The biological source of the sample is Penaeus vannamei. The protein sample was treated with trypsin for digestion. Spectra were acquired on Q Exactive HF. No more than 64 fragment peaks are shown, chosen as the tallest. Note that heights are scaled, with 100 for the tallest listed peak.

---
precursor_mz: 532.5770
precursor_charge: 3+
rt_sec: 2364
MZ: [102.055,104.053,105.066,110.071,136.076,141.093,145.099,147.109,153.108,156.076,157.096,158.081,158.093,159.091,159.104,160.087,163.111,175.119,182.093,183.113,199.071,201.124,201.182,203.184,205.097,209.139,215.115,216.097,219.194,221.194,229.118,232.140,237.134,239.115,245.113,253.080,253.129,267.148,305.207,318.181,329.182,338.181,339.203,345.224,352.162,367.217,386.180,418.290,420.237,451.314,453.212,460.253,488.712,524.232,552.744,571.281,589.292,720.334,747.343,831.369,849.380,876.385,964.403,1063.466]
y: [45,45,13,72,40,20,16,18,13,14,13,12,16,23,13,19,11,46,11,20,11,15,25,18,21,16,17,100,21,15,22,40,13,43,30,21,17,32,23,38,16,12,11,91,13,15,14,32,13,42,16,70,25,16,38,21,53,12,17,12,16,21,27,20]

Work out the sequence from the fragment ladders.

The neutral mass calculated from the precursor m/z 532.5770 and charge 3+ is 1594.709 Da.

y series, C-terminal end first, starting from the mass of water plus a proton (19.018):
y1 175.119: +156.101 = R
y2 232.140: +57.021 = G
y3 345.224: +113.084 = L/I
y4 460.253: +115.029 = D
y5 589.292: +129.039 = E
y6 720.334: +131.042 = M
y7 849.380: +129.046 = E
y8 964.403: +115.023 = D
y9 1063.466: +99.063 = V
How far from the last y ion to MH+? 532.25 = an unresolved gap

b series read N-terminus first; origin at a proton (1.007):
b ion 747.343: +746.336 = an unresolved gap
b ion 876.385: +129.042 = E

Reading, N- to C-terminus: (532.25 Da)VDEMEDLGR (unresolved stretches are given as masses). Leu and Ile weigh the same, so both are written L.

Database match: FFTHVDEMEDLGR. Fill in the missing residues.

Gap 532.25 -> FFTH (532.243)
Calculated mass 1594.709 Da; observed 1594.709 Da.

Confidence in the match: 0.99
Explained peaks: 175.119 y1, 232.140 y2, 345.224 y3, 460.253 y4, 589.292 y5, 720.334 y6, 849.380 y7, 964.403 y8, 1063.466 y9, 747.343 b6, 876.385 b7, 158.093 y1-NH3, 215.115 y2-NH3, 571.281 y5-H2O, 352.162 y6-NH3++, 831.369 y7-H2O, 267.148 a2, 338.181 internal THV, 386.180 internal FTH, 102.055 immonium E, 104.053 immonium M, 110.071 immonium H